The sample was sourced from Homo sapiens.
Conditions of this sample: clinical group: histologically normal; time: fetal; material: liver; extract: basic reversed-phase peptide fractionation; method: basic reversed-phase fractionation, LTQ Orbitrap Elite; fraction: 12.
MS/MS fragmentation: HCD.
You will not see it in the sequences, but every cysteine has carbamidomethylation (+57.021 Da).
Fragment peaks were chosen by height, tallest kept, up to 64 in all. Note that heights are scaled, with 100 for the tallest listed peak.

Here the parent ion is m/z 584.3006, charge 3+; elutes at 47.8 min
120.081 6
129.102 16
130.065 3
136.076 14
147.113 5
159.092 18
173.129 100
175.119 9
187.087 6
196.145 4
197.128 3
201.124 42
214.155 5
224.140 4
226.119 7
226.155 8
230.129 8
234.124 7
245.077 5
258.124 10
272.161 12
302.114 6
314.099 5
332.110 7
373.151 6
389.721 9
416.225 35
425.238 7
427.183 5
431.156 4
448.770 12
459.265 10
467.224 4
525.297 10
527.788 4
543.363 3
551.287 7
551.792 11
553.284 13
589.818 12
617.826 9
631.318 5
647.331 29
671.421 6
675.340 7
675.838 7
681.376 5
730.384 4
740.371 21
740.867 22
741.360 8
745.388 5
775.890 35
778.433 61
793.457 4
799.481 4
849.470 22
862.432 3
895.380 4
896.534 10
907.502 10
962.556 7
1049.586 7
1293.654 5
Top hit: SLAWDESLAPKHPGSR, firm
Modified residues: none
Elemental formula: C77H119N23O24
Share of listed intensity explained: 71%
Bonds covered: 12 of 15
Precursor neutral mass: 1749.880 Da
Labelled peaks: a2+ (173.129); y7+ (778.433); b2+ (201.124); y4+ (416.225); y14++ (775.890); y12++ (647.331); y8+ (849.470); y13++ iso1 (740.867); y13++ (740.371); imm. W (159.092); y5+ (553.284); b3+ (272.161); y11++ (589.818); y10++ (525.297); int. AW (258.124); y7++ (389.721); y1+ (175.119); int. PK (226.155); int. AW-CO (230.129); y10+ (1049.586); y8++ (425.238); y9+ (962.556); int. DES (332.110); int. AWD (373.151); int. WD (302.114); int. DES-H2O (314.099); y12+ (1293.654); y6+ (681.376); int. DE (245.077); int. WDE (431.156)